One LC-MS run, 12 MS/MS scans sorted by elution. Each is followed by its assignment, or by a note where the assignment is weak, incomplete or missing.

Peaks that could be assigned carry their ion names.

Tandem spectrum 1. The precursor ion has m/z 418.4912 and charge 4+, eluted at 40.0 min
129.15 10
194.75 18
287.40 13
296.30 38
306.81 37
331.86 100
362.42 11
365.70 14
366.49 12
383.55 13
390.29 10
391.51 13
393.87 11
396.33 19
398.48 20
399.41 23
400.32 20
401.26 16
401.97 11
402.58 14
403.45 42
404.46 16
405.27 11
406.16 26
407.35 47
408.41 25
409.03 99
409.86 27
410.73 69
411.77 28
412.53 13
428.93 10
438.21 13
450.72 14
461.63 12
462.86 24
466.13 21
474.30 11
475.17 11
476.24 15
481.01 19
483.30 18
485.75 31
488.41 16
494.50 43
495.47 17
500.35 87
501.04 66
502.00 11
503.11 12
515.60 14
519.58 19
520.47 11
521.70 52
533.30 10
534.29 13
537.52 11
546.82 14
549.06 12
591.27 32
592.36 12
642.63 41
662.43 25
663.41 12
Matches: unidentified

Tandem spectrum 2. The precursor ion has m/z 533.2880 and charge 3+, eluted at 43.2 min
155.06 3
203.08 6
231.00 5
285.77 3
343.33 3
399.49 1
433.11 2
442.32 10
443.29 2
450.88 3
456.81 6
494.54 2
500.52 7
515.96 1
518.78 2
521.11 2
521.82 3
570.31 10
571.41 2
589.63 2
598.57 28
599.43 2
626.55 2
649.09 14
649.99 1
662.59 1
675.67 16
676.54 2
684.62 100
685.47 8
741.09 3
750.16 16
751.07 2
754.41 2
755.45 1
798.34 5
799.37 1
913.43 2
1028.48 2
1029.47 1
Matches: not identified

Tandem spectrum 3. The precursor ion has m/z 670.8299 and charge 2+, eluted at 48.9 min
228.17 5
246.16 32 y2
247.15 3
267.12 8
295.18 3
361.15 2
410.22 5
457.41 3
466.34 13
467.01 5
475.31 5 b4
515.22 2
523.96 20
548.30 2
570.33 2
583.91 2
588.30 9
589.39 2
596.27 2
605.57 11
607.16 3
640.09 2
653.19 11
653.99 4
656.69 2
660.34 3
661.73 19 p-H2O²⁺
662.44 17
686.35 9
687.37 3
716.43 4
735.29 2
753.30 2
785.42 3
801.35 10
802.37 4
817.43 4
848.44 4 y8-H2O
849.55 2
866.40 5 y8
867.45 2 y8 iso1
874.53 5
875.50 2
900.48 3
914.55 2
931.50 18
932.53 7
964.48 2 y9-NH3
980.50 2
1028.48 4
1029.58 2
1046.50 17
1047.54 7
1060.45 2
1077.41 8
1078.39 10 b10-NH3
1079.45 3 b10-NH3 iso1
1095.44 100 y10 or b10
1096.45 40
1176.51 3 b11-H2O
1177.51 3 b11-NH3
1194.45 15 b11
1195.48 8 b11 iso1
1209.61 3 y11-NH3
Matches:
1. NMNDPEPPTVVK - 55%

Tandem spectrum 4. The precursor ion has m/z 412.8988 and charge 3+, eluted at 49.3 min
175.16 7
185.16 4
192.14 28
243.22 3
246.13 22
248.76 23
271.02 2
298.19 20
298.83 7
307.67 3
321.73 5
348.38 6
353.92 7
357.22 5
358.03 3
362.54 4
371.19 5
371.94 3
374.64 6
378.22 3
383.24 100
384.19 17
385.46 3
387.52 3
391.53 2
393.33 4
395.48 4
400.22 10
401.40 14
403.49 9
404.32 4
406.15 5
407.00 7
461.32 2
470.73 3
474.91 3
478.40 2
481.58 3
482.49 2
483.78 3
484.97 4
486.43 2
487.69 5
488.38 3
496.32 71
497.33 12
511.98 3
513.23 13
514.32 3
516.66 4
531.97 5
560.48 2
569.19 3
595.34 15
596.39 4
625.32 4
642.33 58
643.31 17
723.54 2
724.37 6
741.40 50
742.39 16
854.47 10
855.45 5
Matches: unidentified

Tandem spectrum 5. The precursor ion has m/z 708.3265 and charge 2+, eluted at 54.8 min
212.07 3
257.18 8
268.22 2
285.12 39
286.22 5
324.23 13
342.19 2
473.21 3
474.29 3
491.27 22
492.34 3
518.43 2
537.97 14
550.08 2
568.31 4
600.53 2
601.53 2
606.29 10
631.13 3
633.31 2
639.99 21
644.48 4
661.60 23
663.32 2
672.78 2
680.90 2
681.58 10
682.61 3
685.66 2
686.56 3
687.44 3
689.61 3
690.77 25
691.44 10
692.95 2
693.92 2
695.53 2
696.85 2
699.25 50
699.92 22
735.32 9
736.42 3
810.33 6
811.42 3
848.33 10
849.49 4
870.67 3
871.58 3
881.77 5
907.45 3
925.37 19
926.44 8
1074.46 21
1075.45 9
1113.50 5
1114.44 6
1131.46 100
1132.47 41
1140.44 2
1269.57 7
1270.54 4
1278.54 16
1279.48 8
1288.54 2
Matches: unknown

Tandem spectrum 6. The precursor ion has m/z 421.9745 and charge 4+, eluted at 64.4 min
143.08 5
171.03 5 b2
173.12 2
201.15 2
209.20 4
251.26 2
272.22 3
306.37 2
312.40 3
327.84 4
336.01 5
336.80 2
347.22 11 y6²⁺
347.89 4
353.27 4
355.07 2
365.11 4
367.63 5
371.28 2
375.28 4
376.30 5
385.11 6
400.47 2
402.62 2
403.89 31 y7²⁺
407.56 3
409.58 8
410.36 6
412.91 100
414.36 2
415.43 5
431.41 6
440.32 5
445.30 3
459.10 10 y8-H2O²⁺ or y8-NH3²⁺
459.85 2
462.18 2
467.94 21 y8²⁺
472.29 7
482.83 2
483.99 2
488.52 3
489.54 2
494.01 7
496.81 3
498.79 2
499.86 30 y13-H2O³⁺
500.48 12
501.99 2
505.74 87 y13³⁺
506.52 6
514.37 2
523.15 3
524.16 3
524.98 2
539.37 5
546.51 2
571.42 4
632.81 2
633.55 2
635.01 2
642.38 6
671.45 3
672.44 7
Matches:
1. GLLHSDQQLFEGKGR - 90%
Error: -0.2 ppm
Stretches of unproven order: G1-L2, L3-Q7, F10-R15

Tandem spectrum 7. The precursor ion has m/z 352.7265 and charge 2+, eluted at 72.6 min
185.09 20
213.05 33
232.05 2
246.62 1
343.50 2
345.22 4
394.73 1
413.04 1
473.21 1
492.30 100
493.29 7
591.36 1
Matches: unidentified

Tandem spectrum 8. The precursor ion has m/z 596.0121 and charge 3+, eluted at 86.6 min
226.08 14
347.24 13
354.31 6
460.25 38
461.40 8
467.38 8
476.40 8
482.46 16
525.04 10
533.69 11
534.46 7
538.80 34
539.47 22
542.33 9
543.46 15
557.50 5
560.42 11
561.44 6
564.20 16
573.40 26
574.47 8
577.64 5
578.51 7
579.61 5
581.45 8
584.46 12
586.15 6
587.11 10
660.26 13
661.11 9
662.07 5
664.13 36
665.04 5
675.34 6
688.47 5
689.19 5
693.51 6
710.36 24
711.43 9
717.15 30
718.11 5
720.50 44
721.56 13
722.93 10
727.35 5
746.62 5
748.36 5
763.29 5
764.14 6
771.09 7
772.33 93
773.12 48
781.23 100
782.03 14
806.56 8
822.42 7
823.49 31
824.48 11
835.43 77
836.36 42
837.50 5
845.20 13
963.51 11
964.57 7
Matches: unknown

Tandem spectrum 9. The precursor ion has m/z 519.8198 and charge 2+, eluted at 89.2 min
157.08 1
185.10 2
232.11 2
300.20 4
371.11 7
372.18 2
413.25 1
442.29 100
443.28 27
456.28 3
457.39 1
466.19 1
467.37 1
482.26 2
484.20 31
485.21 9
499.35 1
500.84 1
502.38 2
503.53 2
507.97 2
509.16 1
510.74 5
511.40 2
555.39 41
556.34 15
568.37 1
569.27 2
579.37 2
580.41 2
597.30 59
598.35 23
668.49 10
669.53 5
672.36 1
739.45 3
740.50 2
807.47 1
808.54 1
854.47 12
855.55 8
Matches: no peptide assigned

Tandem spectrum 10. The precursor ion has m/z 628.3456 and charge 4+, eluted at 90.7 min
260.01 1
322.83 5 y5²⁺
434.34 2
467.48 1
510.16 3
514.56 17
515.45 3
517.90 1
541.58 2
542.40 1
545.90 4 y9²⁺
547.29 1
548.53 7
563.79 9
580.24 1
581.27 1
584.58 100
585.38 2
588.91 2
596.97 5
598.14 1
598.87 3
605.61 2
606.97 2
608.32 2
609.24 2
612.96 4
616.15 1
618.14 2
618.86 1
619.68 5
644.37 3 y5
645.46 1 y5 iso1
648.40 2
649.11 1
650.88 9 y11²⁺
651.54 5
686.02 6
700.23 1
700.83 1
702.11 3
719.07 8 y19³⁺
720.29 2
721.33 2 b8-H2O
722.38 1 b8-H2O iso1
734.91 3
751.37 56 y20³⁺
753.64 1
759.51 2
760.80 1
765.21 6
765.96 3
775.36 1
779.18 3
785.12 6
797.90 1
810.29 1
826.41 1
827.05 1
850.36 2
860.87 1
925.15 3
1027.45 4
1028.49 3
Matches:
1. TGTPVGLIEDKVPLPGYEPPFRK - 90%
Error: -1.9 ppm
Stretches of unproven order: T1-T3, V5-V12, P13-L14, P15-E18, P19-K23

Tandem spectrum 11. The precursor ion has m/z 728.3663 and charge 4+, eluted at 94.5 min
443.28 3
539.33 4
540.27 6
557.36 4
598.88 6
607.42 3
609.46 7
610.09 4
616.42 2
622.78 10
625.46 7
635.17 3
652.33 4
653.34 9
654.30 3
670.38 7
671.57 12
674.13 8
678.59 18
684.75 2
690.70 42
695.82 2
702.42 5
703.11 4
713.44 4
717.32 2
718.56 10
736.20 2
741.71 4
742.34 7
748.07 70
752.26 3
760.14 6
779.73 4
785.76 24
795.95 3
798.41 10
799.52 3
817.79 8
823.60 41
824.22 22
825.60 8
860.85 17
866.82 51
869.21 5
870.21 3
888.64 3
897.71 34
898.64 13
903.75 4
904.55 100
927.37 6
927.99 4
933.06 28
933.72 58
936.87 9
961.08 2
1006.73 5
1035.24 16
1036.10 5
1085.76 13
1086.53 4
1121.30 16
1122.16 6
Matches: no reliable match

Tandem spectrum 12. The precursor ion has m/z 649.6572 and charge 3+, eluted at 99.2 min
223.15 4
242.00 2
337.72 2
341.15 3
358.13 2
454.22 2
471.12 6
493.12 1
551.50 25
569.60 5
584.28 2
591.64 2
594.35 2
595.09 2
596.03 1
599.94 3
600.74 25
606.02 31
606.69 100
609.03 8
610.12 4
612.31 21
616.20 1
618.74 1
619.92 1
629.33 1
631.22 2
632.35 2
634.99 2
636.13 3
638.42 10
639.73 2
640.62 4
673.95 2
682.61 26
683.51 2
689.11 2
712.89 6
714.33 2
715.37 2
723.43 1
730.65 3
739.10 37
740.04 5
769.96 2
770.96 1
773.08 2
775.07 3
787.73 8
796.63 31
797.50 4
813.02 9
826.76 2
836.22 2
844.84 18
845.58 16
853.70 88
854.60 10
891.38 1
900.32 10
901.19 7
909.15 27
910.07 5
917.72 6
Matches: unassigned

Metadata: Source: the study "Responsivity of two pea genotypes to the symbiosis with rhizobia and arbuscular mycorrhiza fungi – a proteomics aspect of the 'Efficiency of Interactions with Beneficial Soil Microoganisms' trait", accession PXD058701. Sample from Lathyrus oleraceus. The digest was prepared with trypsin. Acquisition details: instrument LTQ Orbitrap, fragmentation CID. Fragment tolerance: 0.5 m/z.